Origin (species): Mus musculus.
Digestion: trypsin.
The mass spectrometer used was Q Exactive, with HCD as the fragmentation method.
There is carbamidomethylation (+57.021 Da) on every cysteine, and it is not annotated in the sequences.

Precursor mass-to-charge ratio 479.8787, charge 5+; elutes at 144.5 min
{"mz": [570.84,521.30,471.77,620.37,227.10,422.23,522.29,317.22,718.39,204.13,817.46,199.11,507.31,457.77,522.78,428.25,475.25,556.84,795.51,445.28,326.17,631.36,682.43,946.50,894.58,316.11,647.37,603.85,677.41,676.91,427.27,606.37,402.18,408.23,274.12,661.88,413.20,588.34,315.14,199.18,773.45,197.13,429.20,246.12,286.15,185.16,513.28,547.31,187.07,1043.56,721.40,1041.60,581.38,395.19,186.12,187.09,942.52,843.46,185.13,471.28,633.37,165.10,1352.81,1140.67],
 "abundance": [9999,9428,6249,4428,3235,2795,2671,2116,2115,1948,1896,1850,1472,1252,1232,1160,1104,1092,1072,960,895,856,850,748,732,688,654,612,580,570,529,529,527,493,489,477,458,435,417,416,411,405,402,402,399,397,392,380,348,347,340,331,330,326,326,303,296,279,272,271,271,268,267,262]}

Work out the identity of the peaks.
b10²⁺ 570.84; b9²⁺ 521.30; b8²⁺ 471.77; b11²⁺ 620.37; int(PE) 227.10; b7²⁺ 422.23; y3 317.22; y6 718.39; y2 204.13; y7 817.46; int(PE-CO) 199.11; y4-NH3 428.25; y4 445.28; int(PEV) 326.17; y5 631.36; y8 946.50; b12²⁺ 13C 677.41; b12²⁺ 676.91; y4-H2O 427.27; int(SWQ) 402.18; int(SW) 274.12; int(WQ) 315.14; a2 199.18; int(SW-CO) 246.12; y9-H2O²⁺ 513.28; y9 1043.56; b9 1041.60; y2-H2O 186.12; b8 942.52; b7 843.46; b12 1352.81; b10 1140.67

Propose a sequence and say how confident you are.
1) LIHRGHEVVVVIPEVSWQLGK (very strong)

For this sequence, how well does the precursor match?
That is an error of +1.5 ppm, since the calculated m/z is 479.8780.